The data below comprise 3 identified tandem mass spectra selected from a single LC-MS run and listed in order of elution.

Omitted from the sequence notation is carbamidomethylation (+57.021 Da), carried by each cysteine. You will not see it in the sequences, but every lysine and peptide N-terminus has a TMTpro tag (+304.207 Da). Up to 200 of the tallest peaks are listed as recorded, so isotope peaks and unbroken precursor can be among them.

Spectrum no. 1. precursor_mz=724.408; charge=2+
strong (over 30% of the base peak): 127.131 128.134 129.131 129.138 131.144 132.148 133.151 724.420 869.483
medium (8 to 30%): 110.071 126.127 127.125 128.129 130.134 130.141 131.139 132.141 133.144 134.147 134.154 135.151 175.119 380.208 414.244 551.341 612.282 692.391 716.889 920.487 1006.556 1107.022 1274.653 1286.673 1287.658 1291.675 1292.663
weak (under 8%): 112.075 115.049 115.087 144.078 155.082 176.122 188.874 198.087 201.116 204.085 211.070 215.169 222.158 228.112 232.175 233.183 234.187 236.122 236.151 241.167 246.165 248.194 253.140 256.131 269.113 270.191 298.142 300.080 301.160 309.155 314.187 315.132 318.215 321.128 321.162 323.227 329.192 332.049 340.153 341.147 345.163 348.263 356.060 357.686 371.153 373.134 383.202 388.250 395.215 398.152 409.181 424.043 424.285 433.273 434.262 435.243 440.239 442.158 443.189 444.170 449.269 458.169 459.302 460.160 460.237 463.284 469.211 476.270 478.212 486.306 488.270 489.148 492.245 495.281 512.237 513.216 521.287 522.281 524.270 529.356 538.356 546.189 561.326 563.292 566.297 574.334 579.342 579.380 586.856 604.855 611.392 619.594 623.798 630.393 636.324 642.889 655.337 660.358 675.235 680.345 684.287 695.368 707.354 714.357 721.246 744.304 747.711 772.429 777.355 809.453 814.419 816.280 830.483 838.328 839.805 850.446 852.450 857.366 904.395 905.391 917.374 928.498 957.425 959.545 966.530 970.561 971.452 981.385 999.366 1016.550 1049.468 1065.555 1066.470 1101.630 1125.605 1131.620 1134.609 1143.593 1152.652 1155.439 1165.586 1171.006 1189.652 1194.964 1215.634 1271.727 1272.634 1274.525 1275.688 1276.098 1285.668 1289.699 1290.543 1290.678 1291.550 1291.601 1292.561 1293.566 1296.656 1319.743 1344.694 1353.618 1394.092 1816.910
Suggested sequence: HHPGGEQLLR (confident, 98%)
Calculated mass: 1446.8016 Da; Intensity explained: 43%; Bond coverage: 6 of 9; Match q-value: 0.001
Peak annotations:
110.071  immonium H
126.127  tag reporter
127.125  tag reporter
127.131  tag reporter
128.129  tag reporter
128.134  tag reporter
129.131  tag reporter
129.138  tag reporter
130.134  tag reporter
130.141  tag reporter
131.139  tag reporter
131.144  tag reporter
132.141  tag reporter
132.148  tag reporter
133.144  tag reporter
133.151  tag reporter
134.147  tag reporter
134.154  tag reporter
135.151  tag reporter
175.119  y1
176.122  y1 13C
270.191  y2-H2O
435.243  y8 2+
460.237  b6 2+
524.270  b7 2+
529.356  y4
551.341  a2
561.326  b2-H2O
579.342  b2
772.429  y7
852.450  y8-NH3
869.483  y8
1006.556  y9
1143.593  b8-NH3

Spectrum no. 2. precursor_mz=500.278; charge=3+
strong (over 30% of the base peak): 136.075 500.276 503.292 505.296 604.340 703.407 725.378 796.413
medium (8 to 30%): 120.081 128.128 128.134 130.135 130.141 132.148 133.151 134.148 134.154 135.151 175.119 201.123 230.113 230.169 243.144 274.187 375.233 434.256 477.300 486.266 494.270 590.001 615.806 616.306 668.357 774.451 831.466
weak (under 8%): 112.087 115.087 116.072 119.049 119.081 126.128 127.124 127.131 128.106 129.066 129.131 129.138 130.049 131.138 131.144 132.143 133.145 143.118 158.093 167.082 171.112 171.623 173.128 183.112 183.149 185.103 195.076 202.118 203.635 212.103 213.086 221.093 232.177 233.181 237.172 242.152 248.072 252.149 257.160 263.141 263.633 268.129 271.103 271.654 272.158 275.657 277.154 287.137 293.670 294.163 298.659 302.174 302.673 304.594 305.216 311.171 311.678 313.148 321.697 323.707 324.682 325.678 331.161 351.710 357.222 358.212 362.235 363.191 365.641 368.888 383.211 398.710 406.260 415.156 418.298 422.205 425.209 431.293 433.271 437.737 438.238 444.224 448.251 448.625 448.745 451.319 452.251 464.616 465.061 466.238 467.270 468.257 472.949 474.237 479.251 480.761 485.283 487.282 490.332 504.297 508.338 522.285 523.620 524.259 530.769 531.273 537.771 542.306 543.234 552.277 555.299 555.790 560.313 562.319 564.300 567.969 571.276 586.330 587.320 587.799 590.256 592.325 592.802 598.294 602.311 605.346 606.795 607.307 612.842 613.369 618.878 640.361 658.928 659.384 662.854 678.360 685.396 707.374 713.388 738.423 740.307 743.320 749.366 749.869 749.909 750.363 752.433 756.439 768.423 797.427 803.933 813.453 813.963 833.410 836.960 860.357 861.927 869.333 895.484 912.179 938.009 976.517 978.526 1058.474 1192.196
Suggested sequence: EAYGAVTQTVR (confident, 99%)
Calculated mass: 1497.8112 Da; Intensity explained: 71%; Bond coverage: 10 of 10; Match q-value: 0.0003
Peak annotations:
112.087  immonium R-NH3
126.128  tag reporter
127.124  tag reporter
127.131  tag reporter
128.128  tag reporter
128.134  tag reporter
129.066  internal GA
129.131  tag reporter
129.138  tag reporter
130.135  tag reporter
130.141  tag reporter
131.138  tag reporter
131.144  tag reporter
132.143  tag reporter
132.148  tag reporter
133.145  tag reporter
133.151  tag reporter
134.148  tag reporter
134.154  tag reporter
135.151  tag reporter
136.075  immonium Y
143.118  internal AV-CO
158.093  y1-NH3
171.112  internal AV
173.128  internal VT-CO
175.119  y1
183.112  internal VT-H2O
201.123  internal VT
202.118  internal TQ-CO
212.103  internal TQ-H2O
221.093  internal YG
230.113  internal TQ
243.144  y4-H2O 2+
252.149  y4 2+
257.160  y2-NH3
272.158  internal AVT
274.187  y2
293.670  y5-H2O 2+
294.163  y5-NH3 2+
302.673  y5 2+
305.216  intact tag
313.148  internal TQT-H2O
331.161  internal TQT
357.222  y3-H2O
375.233  y3
406.260  a1
434.256  b1
477.300  a2
485.283  y4-H2O
486.266  y4-NH3
487.282  b2-H2O
494.270  p-H2O 3+
500.276  p 3+
503.292  y4
504.297  y4 13C
505.296  b2
586.330  y5-H2O
604.340  y5
605.346  y5 13C
640.361  a3
668.357  b3
685.396  y6-H2O
703.407  y6
707.374  b4-H2O
725.378  b4
749.909  p 2+
756.439  y7-H2O
768.423  a5
774.451  y7
796.413  b5
813.453  y8-H2O
831.466  y8
895.484  b6
976.517  y9-H2O
978.526  b7-H2O

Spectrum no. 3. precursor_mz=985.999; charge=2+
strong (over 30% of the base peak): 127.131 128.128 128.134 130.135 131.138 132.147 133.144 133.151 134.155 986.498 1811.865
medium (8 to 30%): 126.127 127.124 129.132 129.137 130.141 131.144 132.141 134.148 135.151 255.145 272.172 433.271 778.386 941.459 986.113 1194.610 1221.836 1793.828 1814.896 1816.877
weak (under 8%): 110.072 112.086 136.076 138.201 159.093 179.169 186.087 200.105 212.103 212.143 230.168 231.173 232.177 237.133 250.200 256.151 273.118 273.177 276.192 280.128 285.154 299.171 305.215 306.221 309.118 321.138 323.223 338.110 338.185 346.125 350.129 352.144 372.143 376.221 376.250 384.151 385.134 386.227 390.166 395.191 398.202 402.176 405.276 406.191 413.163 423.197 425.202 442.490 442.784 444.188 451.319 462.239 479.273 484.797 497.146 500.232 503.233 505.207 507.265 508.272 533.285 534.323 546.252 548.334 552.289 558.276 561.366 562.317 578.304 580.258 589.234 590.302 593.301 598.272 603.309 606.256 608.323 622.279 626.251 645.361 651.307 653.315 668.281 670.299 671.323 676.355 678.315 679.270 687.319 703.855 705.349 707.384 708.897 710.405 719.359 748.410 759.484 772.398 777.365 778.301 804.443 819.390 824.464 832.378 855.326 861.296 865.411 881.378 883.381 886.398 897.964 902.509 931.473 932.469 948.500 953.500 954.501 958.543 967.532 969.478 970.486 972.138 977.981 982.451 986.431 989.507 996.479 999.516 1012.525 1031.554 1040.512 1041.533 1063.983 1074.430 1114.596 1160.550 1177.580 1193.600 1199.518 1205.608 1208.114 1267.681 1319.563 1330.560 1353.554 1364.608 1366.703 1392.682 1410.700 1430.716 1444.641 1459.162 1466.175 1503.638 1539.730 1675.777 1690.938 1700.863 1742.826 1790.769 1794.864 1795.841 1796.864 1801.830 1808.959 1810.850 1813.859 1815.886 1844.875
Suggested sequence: QETDYVLNNGFNPR (confident, 99%)
Calculated mass: 1969.9818 Da; Intensity explained: 50%; Bond coverage: 8 of 13; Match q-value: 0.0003
Peak annotations:
112.086  immonium R-NH3
126.127  tag reporter
127.124  tag reporter
127.131  tag reporter
128.128  tag reporter
128.134  tag reporter
129.132  tag reporter
129.137  tag reporter
130.135  tag reporter
130.141  tag reporter
131.138  tag reporter
131.144  tag reporter
132.141  tag reporter
132.147  tag reporter
133.144  tag reporter
133.151  tag reporter
134.148  tag reporter
134.155  tag reporter
135.151  tag reporter
136.076  immonium Y
255.145  y2-NH3
256.151  y2-NH3 13C
272.172  y2
273.177  y2 13C
305.215  intact tag
306.221  intact tag 13C
405.276  a1
433.271  b1
507.265  y9-NH3 2+
533.285  y4
534.323  a2
562.317  b2
590.302  y5
645.361  b3-H2O
687.319  y6-NH3
705.349  y12 2+
778.386  b4
931.473  y8
932.469  y8 13C
941.459  b5
1012.525  a6
1040.512  b6
1193.600  y10

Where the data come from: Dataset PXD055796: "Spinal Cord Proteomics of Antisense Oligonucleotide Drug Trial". Sample source (organism): Homo sapiens. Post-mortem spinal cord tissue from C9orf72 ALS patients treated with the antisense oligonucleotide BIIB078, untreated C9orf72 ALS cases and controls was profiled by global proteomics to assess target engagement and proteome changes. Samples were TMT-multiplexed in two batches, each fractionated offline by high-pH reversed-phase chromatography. Digestion enzyme: trypsin. Instrument: Orbitrap Astral; fragmentation: HCD.